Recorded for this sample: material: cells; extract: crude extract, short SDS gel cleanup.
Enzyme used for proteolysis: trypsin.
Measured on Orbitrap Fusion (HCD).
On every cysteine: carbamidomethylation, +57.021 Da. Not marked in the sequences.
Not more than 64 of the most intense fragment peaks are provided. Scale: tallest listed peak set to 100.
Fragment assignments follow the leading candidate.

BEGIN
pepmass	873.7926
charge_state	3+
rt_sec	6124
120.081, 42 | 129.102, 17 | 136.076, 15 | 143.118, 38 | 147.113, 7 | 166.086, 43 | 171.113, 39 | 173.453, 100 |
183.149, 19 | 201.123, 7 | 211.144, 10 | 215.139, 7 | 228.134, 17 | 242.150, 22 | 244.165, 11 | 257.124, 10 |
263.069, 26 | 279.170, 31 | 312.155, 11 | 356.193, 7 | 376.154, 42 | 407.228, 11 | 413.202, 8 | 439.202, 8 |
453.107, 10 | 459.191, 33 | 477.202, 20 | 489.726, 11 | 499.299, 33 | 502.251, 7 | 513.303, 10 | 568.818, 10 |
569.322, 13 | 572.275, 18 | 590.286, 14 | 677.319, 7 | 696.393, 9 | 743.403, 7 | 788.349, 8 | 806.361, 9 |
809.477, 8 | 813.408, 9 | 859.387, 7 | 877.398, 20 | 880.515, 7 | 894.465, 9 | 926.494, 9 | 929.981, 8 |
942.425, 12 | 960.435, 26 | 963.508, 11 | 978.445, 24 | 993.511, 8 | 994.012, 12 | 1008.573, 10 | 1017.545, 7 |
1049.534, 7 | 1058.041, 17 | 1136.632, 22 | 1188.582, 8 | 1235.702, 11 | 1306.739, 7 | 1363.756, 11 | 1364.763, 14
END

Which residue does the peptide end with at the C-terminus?
Phenylalanine (F)

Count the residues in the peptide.
24 amino acid residues.

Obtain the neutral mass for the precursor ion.
2618.356 Da [(m/z − 1.00728) × 3].

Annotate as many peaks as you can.
y1 = 166.09, b3 = 376.15, imm(F) = 120.08, b4-H2O = 459.19, y2 = 279.17, b9-H2O = 960.44, b2 = 263.07, b9 = 978.45, int AGL = 242.15, b4 = 477.20, b8 = 877.40, b5-H2O = 572.28, int VAG = 228.13, b5 = 590.29, b18++ M+1 = 994.01, y4 = 407.23, y18-NH3++ = 963.51, b3-CH4SO = 312.16, int PILEDK = 696.39, b7 = 806.36, b18++ = 993.51, b7-H2O = 788.35, b11 = 1188.58, b4-CH4SO = 413.20, b8-H2O = 859.39, b6 = 677.32, int QQV = 356.19

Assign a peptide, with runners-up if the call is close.
M[Oxidation]DLTLSEATPILEDKIAQQVAGLF
How sure: 99%
Alternatives: none

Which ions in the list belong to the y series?
y1, y2 and y4.

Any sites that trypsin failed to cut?
missed=1; after K15.

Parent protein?
TraT complement resistance protein (SMUL_0356, A0AA86ALC8, Sulfurospirillum multivorans), residues 233 to 256.